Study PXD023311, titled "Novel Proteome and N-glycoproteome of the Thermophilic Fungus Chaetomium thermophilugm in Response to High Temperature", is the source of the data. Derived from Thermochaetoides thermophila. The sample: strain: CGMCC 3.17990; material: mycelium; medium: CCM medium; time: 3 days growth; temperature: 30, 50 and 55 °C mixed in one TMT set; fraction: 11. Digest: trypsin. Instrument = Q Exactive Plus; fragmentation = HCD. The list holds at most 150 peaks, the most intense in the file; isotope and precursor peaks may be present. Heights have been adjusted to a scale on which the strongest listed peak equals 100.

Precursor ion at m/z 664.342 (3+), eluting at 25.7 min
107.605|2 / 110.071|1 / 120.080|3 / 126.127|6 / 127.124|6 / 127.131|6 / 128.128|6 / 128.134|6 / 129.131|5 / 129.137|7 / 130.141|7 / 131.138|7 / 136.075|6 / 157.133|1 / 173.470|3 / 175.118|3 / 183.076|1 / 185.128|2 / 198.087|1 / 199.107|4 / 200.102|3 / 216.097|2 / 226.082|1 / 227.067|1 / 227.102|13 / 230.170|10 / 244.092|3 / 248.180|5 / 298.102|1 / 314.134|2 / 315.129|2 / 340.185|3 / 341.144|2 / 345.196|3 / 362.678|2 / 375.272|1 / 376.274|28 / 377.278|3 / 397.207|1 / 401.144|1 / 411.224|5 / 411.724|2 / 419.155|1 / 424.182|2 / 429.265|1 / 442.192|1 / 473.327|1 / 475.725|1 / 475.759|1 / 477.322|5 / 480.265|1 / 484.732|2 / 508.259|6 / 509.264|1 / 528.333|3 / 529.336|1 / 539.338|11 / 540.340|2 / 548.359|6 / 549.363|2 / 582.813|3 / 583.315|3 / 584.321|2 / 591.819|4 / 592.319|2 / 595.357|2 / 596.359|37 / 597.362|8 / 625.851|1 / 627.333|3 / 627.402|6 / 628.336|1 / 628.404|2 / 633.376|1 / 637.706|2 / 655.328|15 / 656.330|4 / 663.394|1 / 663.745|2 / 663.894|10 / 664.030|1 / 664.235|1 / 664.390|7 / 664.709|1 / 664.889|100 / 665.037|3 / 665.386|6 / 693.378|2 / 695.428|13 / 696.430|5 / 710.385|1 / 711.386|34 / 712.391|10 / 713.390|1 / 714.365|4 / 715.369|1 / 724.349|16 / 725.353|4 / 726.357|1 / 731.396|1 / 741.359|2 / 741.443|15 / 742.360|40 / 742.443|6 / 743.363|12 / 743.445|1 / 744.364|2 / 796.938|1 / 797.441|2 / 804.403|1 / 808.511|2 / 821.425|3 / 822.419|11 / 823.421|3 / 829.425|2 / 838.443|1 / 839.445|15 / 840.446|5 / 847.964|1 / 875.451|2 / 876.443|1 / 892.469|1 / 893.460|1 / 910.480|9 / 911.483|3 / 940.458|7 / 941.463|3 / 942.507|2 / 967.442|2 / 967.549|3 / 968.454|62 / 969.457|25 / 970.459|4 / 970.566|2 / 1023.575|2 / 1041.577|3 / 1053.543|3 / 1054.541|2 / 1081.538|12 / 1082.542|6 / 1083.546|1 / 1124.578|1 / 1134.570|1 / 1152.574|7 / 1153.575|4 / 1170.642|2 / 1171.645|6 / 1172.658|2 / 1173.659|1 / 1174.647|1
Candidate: [TMT6plex]-DYFSPELAQDGYK[TMT6plex]
Certainty: 99%
Molecular formula: C86[13C]8H137N17[15N]2O28
Calculated mass: 1990.0090 Da
Intensity explained: 65%
Bonds covered: 11 of 12
Source protein: CCR4-Not complex 3'-5'-exoribonuclease subunit Ccr4 (CTHT_0068500, G0SH31)
Organism: Chaetomium thermophilum
Order not fixed by the main ion series: P5-E6
Peaks accounted for:
| m/z | ion |
|---|---|
| 120.080 | Imm-F |
| 126.127 | tag reporter |
| 127.124 | tag reporter |
| 127.131 | tag reporter |
| 128.128 | tag reporter |
| 128.134 | tag reporter |
| 129.131 | tag reporter |
| 129.137 | tag reporter |
| 130.141 | tag reporter |
| 131.138 | tag reporter |
| 136.075 | Imm-Y |
| 157.133 | LA-CO internal |
| 185.128 | LA internal |
| 199.107 | PE-CO internal |
| 200.102 | AQ internal |
| 216.097 | QD-CO internal |
| 227.102 | PE internal |
| 230.170 | cleaved tag |
| 244.092 | QD internal |
| 314.134 | SPE internal |
| 315.129 | AQD internal |
| 340.185 | PEL internal |
| 345.196 | b1 |
| 376.274 | y1 |
| 377.278 | y1 isotope |
| 411.224 | y5-H2O 2+ |
| 411.724 | y5-H2O 2+ isotope |
| 480.265 | a2 |
| 508.259 | b2 |
| 509.264 | b2 isotope |
| 539.338 | y2 |
| 540.340 | y2 isotope |
| 596.359 | y3 |
| 597.362 | y3 isotope |
| 627.333 | a3 |
| 628.336 | a3 isotope |
| 655.328 | b3 |
| 656.330 | b3 isotope |
| 693.378 | y4-H2O |
| 711.386 | y4 |
| 712.391 | y4 isotope |
| 713.390 | y4 2nd isotope |
| 714.365 | a4 |
| 715.369 | a4 isotope |
| 724.349 | b4-H2O |
| 725.353 | b4-H2O isotope |
| 726.357 | b4-H2O 2nd isotope |
| 742.360 | b4 |
| 743.363 | b4 isotope |
| 744.364 | b4 2nd isotope |
| 821.425 | y5-H2O |
| 822.419 | y5-NH3 |
| 823.421 | y5-NH3 isotope |
| 839.445 | y5 |
| 840.446 | y5 isotope |
| 892.469 | y6-H2O |
| 893.460 | y6-NH3 |
| 910.480 | y6 |
| 911.483 | y6 isotope |
| 940.458 | a6 |
| 941.463 | a6 isotope |
| 968.454 | b6 |
| 969.457 | b6 isotope |
| 970.459 | b6 2nd isotope |
| 1053.543 | a7 |
| 1054.541 | a7 isotope |
| 1081.538 | b7 |
| 1082.542 | b7 isotope |
| 1083.546 | b7 2nd isotope |
| 1124.578 | a8 |
| 1134.570 | b8-H2O |
| 1152.574 | b8 |
| 1153.575 | b8 isotope |